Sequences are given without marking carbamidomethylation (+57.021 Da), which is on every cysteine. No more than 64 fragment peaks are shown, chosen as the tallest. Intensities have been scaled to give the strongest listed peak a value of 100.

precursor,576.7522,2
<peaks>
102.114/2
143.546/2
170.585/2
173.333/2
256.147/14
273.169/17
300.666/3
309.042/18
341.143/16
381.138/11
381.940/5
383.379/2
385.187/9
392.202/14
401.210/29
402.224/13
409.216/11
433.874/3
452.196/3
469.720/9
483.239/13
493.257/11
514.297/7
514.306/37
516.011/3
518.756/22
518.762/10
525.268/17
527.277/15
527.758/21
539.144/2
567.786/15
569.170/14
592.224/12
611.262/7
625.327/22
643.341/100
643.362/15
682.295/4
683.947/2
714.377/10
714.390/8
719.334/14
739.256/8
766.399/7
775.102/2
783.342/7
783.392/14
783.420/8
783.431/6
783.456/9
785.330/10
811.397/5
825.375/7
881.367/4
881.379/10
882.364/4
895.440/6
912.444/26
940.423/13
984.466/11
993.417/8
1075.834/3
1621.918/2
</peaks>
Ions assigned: 401.21 = y3+ +EPR, 514.30 = y4+ +I, 643.34 = y5+ +E, 714.38 = y6+ +A, 881.38 = y7+ +S[Phospho], 625.33 = y5-H2O+, 783.39 = y7-H3PO4+, 392.20 = y7-H3PO4++, 912.44 = y8-H3PO4+, 341.14 = b4-H3PO4+, 783.34 = b8-H3PO4+, 527.76 = p-H3PO4++
Proposed peptides:
  AAES[Phospho]AEIEPR: 0.99
Mods: phosphorylation on S4
Mass error: +3.3 ppm
Intensity explained: 37%
Bonds covered: 5 of 9
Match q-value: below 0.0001
From protein: E3 ubiquitin-protein ligase RAD18 (RAD18, Q9NS91)
Position in protein: 480-489
Observed mass: 1151.490 Da
Residues whose order the peaks leave open: A1-E3, E8-R10

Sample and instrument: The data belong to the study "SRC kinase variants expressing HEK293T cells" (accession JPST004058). Origin (species): Homo sapiens. Recorded for this sample: strain: HEK293T; material: cell lysate; extract: TiO2 phosphopeptide enrichment. Digestion of the proteins employed trypsin.